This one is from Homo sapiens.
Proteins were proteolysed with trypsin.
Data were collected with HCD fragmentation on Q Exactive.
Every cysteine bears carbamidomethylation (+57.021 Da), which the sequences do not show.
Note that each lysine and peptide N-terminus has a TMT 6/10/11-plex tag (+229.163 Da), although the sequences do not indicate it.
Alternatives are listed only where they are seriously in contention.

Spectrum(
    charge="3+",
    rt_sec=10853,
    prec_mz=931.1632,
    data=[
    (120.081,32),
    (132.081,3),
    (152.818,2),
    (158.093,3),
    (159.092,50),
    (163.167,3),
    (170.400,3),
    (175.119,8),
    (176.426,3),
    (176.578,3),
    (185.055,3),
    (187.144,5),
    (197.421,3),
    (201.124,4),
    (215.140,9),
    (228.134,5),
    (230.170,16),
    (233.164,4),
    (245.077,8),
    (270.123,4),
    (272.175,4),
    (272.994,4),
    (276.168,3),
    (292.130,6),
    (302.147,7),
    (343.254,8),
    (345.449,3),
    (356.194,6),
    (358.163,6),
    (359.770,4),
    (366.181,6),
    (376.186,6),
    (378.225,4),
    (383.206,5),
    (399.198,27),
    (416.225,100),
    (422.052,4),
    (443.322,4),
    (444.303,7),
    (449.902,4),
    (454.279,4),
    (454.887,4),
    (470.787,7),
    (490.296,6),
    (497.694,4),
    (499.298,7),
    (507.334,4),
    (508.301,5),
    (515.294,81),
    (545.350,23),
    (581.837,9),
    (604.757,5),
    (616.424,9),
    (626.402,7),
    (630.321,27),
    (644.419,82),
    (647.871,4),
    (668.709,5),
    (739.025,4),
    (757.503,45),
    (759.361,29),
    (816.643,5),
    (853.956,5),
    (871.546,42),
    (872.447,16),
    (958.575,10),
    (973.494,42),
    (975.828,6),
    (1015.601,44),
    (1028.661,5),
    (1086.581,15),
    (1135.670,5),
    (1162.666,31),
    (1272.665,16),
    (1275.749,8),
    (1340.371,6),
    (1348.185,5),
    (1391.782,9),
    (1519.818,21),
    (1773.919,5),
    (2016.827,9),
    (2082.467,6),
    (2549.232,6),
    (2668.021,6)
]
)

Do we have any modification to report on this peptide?
Negative.

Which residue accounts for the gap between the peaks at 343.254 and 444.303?
Here the gap is 101.049, a match for threonine (T) with its residue mass of 101.048.

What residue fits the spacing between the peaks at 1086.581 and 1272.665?
For a gap of 186.084, the match is tryptophan (W), with residue mass 186.079.

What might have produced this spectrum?
LTTVLNSGFLDEWLTLEDVPSGR
Match confidence: confident, 99%

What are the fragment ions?
Imm-F at 120.081, y1-NH3 at 158.093, Imm-W at 159.092, y1 at 175.119, LT-CO internal at 187.144, TV internal at 201.124, LT internal at 215.140, LN internal at 228.134, intact tag at 230.170, DE internal at 245.077, SGF internal at 292.130, y3-NH3 at 302.147, b1 at 343.254, LDE internal at 358.163, FLD internal at 376.186, y4-NH3 at 399.198, y4 at 416.225, b2 at 444.303, y5 at 515.294, b3 at 545.350, a4 at 616.424, b4-H2O at 626.402, y6 at 630.321, b4 at 644.419, b5 at 757.503, y7 at 759.361, b6 at 871.546, y8 at 872.447, b7 at 958.575, y9 at 973.494, b8 at 1015.601, y10 at 1086.581, b9 at 1162.666, y11 at 1272.665, b10 at 1275.749, b12 at 1519.818

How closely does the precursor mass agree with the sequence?
The calculated m/z equals 931.1620; accordingly, the error equals +1.3 ppm.

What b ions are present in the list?
b1, b2, b3, b4, b5, b6, b7, b8, b9, b10 and b12.